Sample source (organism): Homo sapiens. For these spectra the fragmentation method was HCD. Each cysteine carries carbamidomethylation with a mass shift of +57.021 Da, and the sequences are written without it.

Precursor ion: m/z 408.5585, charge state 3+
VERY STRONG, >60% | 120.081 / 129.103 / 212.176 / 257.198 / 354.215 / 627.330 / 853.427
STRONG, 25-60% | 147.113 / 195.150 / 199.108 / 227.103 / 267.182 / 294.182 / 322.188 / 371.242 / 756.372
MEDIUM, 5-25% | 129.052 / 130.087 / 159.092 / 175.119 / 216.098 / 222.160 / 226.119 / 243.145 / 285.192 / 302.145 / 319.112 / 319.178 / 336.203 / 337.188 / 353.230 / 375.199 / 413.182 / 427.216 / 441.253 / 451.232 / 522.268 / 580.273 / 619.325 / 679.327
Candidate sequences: {"KNKPEWFFK": "confident, 99%"}
Formula: C61H86N14O13
Monoisotopic mass: 1222.6499 Da
Backbone bonds with an ion: 7 of 8
Source protein: Glutathione S-transferase omega-1 (GSTO1, P78417)
Protein positions: 57-65
Species: Homo sapiens
Observed mass: 1222.654 Da
Order not fixed by the main ion series: K1-N2
Assigned peaks: 120.081 imm F, 129.103 y1-18, 130.087 y1-17, 147.113 y1, 159.092 imm W, 199.108 int(PE-28), 226.119 b2-17, 227.103 int(PE), 243.145 b2, 294.182 y2, 353.230 b3-18, 354.215 b3-17, 371.242 b3, 413.182 int(PEW), 427.216 y6^2, 441.253 y3, 627.330 y4, 756.372 y5, 853.427 y6